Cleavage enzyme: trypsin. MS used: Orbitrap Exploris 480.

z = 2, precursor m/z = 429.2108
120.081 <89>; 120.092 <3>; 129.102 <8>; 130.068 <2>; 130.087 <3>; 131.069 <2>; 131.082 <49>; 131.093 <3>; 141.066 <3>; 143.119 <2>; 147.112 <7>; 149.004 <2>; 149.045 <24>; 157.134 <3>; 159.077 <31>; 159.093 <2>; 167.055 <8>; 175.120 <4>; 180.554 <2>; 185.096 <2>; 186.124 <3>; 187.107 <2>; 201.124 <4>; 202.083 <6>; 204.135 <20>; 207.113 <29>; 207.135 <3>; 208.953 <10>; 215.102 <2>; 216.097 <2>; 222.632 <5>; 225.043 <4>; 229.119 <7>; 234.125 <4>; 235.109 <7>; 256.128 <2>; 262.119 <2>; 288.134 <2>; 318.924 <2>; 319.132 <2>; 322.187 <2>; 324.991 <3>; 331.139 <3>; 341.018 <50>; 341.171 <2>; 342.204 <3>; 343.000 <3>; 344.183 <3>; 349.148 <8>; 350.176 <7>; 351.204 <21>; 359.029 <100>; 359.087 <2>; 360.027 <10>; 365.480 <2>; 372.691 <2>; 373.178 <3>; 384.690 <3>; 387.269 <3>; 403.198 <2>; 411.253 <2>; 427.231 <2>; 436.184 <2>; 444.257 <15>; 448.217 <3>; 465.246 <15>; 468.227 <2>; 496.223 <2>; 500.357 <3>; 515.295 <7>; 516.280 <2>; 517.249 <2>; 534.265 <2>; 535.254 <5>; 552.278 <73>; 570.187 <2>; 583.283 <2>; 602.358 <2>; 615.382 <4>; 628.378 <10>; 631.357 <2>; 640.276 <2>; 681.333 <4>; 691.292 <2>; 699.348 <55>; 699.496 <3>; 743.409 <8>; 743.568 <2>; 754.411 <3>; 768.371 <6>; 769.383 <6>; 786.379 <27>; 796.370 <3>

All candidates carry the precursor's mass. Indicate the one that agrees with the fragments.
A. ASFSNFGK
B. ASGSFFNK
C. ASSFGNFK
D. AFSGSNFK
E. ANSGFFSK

It's A: ASFSNFGK. Totals of matched b and y ions: 9 for A, 6 for B, 6 for C, 3 for D and 2 for E.

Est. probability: 99%
Labelled peaks: y1 147.112 | y2 204.135 | y3 351.204 | y4 465.246 | y5 552.278 | y6 699.348 | y6(2+) 350.176 | y7 786.379 | b2 159.077 | y1-H2O 129.102 | y1-NH3 130.087 | y2-H2O 186.124 | y2-NH3 187.107 | y4-NH3 448.217 | y5-H2O 534.265 | y5-NH3 535.254 | y6-H2O 681.333 | y6-H2O(2+) 341.171 | y7-H2O 768.371 | y7-H2O(2+) 384.690 | b2-H2O 141.066 | b3-H2O 288.134 | a2 131.082 | int(SN) 202.083 | int(SF-CO) 207.113 | int(NF-CO) 234.125 | int(SF) 235.109 | int(NF) 262.119 | int(FSN-H2O) 331.139 | int(FSN) 349.148 | int(SFSN) 436.184 | int(FSNF) 496.223 | Imm-F 120.081